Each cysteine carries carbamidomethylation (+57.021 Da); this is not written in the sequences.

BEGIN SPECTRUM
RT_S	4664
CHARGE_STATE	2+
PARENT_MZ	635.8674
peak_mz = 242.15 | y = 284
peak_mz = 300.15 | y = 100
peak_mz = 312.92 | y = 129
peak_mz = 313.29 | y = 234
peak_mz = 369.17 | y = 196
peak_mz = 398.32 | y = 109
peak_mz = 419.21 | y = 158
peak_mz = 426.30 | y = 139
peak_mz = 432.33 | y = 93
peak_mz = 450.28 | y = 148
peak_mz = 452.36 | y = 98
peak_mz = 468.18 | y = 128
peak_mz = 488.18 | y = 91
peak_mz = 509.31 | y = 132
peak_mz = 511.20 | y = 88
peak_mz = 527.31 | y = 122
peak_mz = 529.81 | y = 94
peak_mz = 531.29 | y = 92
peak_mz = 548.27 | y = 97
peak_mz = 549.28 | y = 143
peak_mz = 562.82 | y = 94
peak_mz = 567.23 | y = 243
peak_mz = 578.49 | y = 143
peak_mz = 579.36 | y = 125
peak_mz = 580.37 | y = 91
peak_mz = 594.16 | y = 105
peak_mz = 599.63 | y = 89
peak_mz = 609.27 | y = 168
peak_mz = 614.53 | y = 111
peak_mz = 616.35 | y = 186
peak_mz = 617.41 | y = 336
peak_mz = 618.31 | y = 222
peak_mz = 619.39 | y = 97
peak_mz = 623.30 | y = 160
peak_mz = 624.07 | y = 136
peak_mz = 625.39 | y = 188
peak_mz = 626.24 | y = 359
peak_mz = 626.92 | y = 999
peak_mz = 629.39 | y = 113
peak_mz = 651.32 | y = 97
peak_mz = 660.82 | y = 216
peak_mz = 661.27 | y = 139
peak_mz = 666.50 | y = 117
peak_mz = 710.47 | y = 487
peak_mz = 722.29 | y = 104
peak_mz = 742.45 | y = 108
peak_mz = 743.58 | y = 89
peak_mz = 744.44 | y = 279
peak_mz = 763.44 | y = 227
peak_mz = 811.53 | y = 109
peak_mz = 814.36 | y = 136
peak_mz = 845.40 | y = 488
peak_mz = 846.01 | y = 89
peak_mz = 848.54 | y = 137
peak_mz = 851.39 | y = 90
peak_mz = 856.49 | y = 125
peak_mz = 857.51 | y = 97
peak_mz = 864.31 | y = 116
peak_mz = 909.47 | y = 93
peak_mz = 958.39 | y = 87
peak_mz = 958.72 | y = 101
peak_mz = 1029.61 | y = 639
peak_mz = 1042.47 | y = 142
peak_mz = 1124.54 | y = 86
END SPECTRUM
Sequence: LQALTGDLQIAK (high, 99%)
Mods: none; Elemental formula: C56H99N15O18; Theoretical neutral mass: 1269.7293 Da; Explained intensity: 31%; Observed mass: 1269.720 Da
Fragment ions: b2 at 242.15 | b3 or y3-H2O at 313.29 | a4 at 398.32 | b4 at 426.30 | b5-H2O at 509.31 | b5 at 527.31 | precursor-H2O^2 at 626.92 | y7 at 744.44 | y8 at 845.40 | y10 at 1029.61

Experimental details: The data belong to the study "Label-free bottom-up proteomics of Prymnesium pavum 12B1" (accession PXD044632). The sample under study is from Prymnesium parvum. Recorded for this sample: strain: 12B1; material: lyophilized cell pellet; extract: tryptic peptides (urea/SDS lysate). Protease used: trypsin. The spectra come from Orbitrap Fusion, and fragmentation was by CID. Fragments were measured at unit resolution, so match them within 0.5 m/z.